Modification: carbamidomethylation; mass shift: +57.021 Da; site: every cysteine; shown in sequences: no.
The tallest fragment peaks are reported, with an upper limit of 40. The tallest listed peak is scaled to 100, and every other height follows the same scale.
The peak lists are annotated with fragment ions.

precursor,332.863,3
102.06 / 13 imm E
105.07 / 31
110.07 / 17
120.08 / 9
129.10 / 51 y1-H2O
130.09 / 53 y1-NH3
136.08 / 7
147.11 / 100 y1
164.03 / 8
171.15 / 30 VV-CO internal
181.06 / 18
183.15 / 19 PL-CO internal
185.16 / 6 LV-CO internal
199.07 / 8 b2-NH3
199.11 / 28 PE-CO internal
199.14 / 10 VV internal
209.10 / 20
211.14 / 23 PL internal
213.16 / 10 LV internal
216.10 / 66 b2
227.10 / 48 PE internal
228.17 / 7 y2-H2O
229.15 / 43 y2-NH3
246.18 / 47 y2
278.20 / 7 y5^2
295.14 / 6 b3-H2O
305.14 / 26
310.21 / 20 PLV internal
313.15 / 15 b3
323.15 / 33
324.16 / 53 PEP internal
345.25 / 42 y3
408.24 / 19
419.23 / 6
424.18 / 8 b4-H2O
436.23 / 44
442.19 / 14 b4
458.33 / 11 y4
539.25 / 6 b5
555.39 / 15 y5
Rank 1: SQPEPLVVK
Confidence in the match: 0.99
Competing matches: none
PTMs: none
Elemental formula: C45H77N11O14
Monoisotopic mass: 995.5651 Da
Matched intensity: 76%
Source protein: Methanethiol oxidase (SELENBP1, Q13228)
Location: 371-379
Stretches of unproven order: S1-Q2

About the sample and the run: The sample under study is from Homo sapiens. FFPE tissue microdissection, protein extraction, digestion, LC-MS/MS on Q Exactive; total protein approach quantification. Sample details: material: colorectal tissue, microdissected cells (FFPE); clinical group: adenoma. Enzyme: trypsin. The data were collected using HCD fragmentation.